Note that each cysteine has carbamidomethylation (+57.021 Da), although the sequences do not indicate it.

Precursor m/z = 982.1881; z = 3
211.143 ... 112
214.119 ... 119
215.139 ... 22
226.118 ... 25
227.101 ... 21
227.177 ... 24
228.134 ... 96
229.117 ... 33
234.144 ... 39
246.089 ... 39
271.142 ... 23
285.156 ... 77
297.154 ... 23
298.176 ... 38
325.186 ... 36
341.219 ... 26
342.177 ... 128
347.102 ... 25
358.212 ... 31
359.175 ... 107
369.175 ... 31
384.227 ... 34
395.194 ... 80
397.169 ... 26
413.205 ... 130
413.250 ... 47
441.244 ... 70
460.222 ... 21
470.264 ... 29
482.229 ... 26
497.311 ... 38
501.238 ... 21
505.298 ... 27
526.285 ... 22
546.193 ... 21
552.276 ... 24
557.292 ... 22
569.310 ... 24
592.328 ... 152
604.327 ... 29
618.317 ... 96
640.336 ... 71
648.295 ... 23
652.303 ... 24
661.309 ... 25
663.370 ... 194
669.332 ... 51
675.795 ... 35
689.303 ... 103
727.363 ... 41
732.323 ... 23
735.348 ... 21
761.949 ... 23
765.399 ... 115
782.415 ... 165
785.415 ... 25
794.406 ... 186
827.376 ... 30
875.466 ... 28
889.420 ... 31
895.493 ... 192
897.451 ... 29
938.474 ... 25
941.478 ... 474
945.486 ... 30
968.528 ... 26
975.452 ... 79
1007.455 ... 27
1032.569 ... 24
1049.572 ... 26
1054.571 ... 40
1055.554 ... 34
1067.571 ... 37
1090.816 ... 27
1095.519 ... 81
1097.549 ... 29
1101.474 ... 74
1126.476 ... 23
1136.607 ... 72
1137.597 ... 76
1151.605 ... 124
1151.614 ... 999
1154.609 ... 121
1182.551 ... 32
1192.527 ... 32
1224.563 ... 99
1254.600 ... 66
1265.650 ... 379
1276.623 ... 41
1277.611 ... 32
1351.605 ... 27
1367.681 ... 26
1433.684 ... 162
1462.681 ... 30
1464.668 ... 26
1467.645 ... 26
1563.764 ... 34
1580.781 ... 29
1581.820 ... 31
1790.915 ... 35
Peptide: NVAGVGGNIITASPISDLNPIFMASGSTLK
ID confidence: secure
Elemental formula: C129H214N34O42S
Theoretical neutral mass: 2943.5376 Da
Mass error: +1.7 ppm
Bond coverage: 18 of 29
Order not shown by the fragments: N1-V2, G6-N8, T11-A12, P14-I15, S16-L18, G26-K30
Fragment ions: 211.14 = int(PI); 214.12 = b2; 215.14 = int(IT); 227.18 = int(II); 228.13 = int(NI); 229.12 = int(DL); 271.14 = int(GVGG); 285.16 = b3; 298.18 = int(SPI); 325.19 = int(LNP); 341.22 = int(NII); 342.18 = b4; 358.21 = int(PIF); 413.21 = int(PISD); 413.25 = a5; 441.24 = b5; 505.30 = y5; 526.29 = int(PISDL); 592.33 = y6; 652.30 = b8-17; 663.37 = y7; 669.33 = b8; 765.40 = b9-17; 782.42 = b9; 794.41 = y8; 895.49 = b10; 941.48 = y9; 1049.57 = b12-18; 1054.57 = y10; 1067.57 = b12; 1136.61 = b13-18; 1137.60 = b13-17; 1151.61 = y11; 1154.61 = b13; 1265.65 = y12; 1563.76 = y15-17; 1580.78 = y15; 1790.92 = y17

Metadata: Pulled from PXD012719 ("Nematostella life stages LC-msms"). Species: Nematostella vectensis. The proteins underwent trypsin digestion. Spectrometer: Q Exactive. Peaks come from MaxQuant's processed lists, in which most multiply charged fragments are given as 1+.